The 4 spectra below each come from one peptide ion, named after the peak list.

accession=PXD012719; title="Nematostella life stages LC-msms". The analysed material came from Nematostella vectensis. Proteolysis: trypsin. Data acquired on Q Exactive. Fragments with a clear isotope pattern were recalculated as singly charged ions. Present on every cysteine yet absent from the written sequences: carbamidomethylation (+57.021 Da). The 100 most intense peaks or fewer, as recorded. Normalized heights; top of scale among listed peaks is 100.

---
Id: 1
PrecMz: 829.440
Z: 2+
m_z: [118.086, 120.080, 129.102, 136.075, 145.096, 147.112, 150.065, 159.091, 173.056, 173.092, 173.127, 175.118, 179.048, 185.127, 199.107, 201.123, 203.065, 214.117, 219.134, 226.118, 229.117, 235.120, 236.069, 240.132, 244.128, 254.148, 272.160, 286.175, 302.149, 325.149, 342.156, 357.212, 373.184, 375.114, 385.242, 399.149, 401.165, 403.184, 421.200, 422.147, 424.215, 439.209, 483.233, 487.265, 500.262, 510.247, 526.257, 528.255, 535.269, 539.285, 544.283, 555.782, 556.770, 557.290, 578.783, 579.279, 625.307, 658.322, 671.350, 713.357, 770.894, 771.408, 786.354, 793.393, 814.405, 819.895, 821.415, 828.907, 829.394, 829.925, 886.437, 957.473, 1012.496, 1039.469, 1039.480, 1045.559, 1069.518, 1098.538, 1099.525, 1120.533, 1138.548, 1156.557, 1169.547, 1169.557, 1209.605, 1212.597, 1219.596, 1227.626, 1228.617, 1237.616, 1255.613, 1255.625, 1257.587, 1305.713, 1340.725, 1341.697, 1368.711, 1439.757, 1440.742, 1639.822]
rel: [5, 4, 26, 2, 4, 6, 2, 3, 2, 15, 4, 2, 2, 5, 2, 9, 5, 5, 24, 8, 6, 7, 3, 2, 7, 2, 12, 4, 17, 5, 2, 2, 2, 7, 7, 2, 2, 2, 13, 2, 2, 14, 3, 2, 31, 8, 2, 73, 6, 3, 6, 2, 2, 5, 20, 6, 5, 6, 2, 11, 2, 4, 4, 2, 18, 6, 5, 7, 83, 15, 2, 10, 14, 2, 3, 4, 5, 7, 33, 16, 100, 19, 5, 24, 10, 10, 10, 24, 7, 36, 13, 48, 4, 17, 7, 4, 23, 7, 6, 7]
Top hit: VNVREDTPTGSVIATV (confident)
What each peak is:
m/z 118.086: y1+
m/z 219.134: y2+
m/z 214.117: b2+
m/z 713.357: b6+
m/z 814.405: b7+
m/z 1012.496: b9+
m/z 1069.518: b10+
m/z 535.269: b10++
m/z 1156.557: b11+
m/z 578.783: b11++
m/z 1255.625: b12+
m/z 1368.711: b13+
m/z 1439.757: b14+
m/z 770.894: b15++
m/z 201.123: y2-H2O+
m/z 272.160: y3-H2O+
m/z 385.242: y4-H2O+
m/z 526.257: b10-H2O++
m/z 1138.548: b11-H2O+
m/z 1237.616: b12-H2O+
m/z 1227.626: a12+
m/z 226.118: int. GSV-H2O
m/z 244.128: int. GSV
m/z 286.175: int. IAT
m/z 357.212: int. GSVI

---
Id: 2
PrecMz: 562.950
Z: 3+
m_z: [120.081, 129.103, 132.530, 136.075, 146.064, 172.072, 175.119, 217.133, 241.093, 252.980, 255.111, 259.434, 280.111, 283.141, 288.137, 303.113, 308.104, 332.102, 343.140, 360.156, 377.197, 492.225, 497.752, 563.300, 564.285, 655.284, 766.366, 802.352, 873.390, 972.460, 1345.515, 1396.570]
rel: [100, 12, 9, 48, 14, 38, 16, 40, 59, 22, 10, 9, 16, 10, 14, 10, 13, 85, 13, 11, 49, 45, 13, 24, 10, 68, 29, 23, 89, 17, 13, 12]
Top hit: VGMLSNIVAFYDMAR (confident)
What each peak is:
m/z 175.119: y1+
m/z 377.197: y3+
m/z 492.225: y4+
m/z 655.284: y5+
m/z 802.352: y6+
m/z 873.390: y7+
m/z 972.460: y8+
m/z 288.137: b3+
m/z 129.103: a2+
m/z 120.081: imm(F)
m/z 136.075: imm(Y)

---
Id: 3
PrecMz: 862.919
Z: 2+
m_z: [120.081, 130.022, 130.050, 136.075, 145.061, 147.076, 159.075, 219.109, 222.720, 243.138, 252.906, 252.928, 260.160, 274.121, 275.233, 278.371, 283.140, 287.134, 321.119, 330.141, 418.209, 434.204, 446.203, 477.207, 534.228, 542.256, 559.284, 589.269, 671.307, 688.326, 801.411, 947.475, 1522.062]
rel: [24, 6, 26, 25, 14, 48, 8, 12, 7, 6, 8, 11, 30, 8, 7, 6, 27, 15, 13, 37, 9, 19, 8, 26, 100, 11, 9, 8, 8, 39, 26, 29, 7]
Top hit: [Carbamyl]-TGQFGMIPANYLELQ (probable)
What each peak is:
m/z 147.076: y1+
m/z 260.160: y2+
m/z 947.475: y8+
m/z 145.061: b1+
m/z 330.141: b3+
m/z 477.207: b4+
m/z 534.228: b5+
m/z 130.050: y1-NH3+
m/z 283.140: int. PAN
m/z 446.203: int. PANY
m/z 559.284: int. PANYL
m/z 688.326: int. PANYLE
m/z 120.081: imm(F)
m/z 136.075: imm(Y)

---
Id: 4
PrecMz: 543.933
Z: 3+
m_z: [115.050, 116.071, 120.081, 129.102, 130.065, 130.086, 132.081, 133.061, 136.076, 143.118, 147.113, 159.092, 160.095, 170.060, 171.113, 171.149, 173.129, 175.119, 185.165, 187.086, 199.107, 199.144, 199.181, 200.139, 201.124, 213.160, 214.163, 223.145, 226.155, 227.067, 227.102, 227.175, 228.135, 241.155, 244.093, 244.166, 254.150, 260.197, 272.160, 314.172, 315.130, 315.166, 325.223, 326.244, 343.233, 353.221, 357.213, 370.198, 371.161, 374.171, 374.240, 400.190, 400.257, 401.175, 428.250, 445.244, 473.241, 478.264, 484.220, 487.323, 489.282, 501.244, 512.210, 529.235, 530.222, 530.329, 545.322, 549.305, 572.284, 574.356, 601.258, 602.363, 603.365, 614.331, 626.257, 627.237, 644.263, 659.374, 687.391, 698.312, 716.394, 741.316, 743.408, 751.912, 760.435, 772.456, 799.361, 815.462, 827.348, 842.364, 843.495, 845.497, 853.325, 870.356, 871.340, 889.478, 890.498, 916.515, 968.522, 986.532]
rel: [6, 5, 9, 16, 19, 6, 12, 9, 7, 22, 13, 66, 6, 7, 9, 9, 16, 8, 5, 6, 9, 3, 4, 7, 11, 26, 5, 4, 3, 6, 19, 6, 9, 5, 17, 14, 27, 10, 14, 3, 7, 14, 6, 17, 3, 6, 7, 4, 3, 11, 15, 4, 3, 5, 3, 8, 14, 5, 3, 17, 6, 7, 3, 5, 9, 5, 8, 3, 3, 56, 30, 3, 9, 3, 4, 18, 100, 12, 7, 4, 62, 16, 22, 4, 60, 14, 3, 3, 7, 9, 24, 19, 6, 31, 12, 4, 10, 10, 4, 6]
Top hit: [Carbamyl]-AEREDPEWSLNIK (probable)
What each peak is:
m/z 147.113: y1+
m/z 260.197: y2+
m/z 374.240: y3+
m/z 487.323: y4+
m/z 244.166: y4++
m/z 574.356: y5+
m/z 760.435: y6+
m/z 889.478: y7+
m/z 445.244: y7++
m/z 986.532: y8+
m/z 115.050: b1+
m/z 244.093: b2+
m/z 400.190: b3+
m/z 529.235: b4+
m/z 644.263: b5+
m/z 741.316: b6+
m/z 371.161: b6++
m/z 870.356: b7+
m/z 129.102: y1-H2O+
m/z 130.086: y1-NH3+
m/z 357.213: y3-NH3+
m/z 743.408: y6-NH3+
m/z 968.522: y8-H2O+
m/z 512.210: b4-NH3+
m/z 626.257: b5-H2O+
m/z 627.237: b5-NH3+
m/z 853.325: b7-NH3+
m/z 501.244: a4+
m/z 842.364: a7+
m/z 173.129: int. SL-CO
m/z 199.107: int. PE-CO
m/z 200.139: int. LN-CO
m/z 201.124: int. SL
m/z 227.102: int. PE
m/z 228.135: int. LN
m/z 315.166: int. SLN
m/z 401.175: int. RED
m/z 428.250: int. SLNI
m/z 530.222: int. ERED
m/z 159.092: imm(W)
m/z 160.095: imm(W) isotope